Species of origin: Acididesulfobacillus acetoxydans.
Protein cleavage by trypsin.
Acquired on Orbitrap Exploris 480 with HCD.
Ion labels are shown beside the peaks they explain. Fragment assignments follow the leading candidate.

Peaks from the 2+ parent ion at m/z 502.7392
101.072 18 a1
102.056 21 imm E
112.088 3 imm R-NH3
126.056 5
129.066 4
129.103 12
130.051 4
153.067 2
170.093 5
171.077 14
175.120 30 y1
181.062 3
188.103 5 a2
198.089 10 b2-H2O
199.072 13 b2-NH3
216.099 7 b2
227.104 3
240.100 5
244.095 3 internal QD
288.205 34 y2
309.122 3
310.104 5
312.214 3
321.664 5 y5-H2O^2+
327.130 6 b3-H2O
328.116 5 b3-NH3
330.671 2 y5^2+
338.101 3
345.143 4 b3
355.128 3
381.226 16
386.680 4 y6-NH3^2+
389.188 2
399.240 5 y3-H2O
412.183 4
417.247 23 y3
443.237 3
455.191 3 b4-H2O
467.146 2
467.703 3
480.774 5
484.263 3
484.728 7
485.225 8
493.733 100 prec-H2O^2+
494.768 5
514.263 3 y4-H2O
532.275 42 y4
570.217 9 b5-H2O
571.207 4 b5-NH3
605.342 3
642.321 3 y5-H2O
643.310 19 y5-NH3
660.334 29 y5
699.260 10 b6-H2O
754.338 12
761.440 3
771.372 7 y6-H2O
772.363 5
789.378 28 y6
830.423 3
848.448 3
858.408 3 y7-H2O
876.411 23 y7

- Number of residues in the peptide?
  It has 8 residues.

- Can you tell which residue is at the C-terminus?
  The residue is arginine (R).

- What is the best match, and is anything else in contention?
  QSEQDEIR 0.99

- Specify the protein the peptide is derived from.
  HTH domain of SpoOJ/ParA/ParB/RepB protein (DEACI_0271, A0A8S0Y1M2), residues 199 to 206.

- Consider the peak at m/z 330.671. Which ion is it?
  m/z 330.671: y5^2+, the last 5 residues (QDEIR), charge 2+.